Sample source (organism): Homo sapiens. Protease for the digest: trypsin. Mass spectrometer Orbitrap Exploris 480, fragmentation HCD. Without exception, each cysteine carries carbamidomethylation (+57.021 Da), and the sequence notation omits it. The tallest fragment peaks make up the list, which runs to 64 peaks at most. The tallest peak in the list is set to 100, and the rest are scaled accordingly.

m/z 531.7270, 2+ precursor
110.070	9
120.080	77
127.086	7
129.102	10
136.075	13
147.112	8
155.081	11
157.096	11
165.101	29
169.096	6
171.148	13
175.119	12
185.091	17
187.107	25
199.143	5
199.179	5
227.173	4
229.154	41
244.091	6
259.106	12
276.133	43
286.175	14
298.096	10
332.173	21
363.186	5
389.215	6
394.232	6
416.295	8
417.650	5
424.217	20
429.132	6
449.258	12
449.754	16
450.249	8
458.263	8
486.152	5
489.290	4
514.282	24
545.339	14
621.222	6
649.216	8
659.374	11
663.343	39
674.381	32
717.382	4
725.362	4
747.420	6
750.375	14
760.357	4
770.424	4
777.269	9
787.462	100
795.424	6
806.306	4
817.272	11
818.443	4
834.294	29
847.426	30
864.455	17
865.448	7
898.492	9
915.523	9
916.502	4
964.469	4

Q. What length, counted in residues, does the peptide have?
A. 9 residues.

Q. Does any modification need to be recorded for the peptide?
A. None to report.

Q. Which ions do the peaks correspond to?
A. y2 +PL 229.154, y3 +G 286.175, b2 +CH 298.096, b3 +M 429.132, b4 +G 486.152, b5 +Y 649.216, b6 +Q 777.269, b7 +G 834.294, b7^2+ 417.650, b7-17 817.272, a5 621.222, H immonium 110.070, Y immonium 136.075

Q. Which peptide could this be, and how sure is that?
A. CHMGYQGPL 99%

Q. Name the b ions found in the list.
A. b2, b3, b4, b5, b6 and b7.